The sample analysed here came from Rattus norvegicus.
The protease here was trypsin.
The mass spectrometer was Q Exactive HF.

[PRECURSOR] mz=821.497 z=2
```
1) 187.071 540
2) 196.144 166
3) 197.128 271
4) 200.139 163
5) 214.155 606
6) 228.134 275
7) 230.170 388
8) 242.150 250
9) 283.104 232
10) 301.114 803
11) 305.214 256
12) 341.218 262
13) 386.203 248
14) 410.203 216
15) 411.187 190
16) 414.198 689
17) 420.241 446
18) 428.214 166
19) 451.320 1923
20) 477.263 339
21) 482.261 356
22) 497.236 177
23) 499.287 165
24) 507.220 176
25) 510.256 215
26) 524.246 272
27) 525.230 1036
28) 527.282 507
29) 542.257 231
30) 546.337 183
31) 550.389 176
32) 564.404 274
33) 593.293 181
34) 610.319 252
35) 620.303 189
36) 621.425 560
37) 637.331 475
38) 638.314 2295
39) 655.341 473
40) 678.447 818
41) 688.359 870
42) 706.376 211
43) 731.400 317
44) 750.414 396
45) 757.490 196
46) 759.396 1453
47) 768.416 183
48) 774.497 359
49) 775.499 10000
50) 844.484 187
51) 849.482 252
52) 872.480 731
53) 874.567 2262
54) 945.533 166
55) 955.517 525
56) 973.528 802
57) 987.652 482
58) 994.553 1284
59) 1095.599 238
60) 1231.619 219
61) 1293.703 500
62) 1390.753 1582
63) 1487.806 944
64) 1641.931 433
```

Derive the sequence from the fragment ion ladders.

Precursor at m/z 821.497 and 2+, hence neutral mass 1640.979 Da.

y series, C-terminal end first, starting from the mass of water plus a proton (19.018):
y1 451.320: +432.302 = K(+304.21)
y2 564.404: +113.084 = L/I
y3 621.425: +57.021 = G
y4 678.447: +57.022 = G
y5 775.499: +97.052 = P
y6 874.567: +99.068 = V
y7 987.652: +113.085 = L/I
MH+ exceeds the last y ion by 654.33, corresponding to residues left unassigned

Take a proton (1.007) as the start and read the b series from the N-terminus:
b2 242.150: +241.143 = a gap that fits L/I + Q (order open)
b ion 428.214: +186.064 = a gap that fits W, or A + D, or E + G (order open)
b ion 542.257: +114.043 = N
b ion 655.341: +113.084 = L/I

That gives <241.143><186.064>NLLVPGGLK(+304.21); these steps do not settle the rest. Leu and Ile weigh the same, so both are written L.

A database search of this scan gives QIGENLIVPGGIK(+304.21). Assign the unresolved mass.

241.143 Da is QI, whose residues add up to 241.143.
186.064 Da is GE, whose residues add up to 186.064.
Its calculated mass is 1640.979 Da, and the precursor gives 1640.979.

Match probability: 99%
Peak labels:
187.071  GE internal
197.128  VP internal
200.139  NL-CO internal
214.155  a2
228.134  NL internal
242.150  b2
283.104  GEN-H2O internal
301.114  GEN internal
305.214  tag ion
341.218  NLI internal
410.203  b4-H2O
411.187  b4-NH3
414.198  IGEN internal
428.214  b4
451.320  y1
524.246  b5-H2O
525.230  b5-NH3
542.257  b5
564.404  y2
621.425  y3
637.331  b6-H2O
638.314  b6-NH3
655.341  b6
678.447  y4
750.414  b7-H2O
775.499  y5
849.482  b8-H2O
874.567  y6
987.652  y7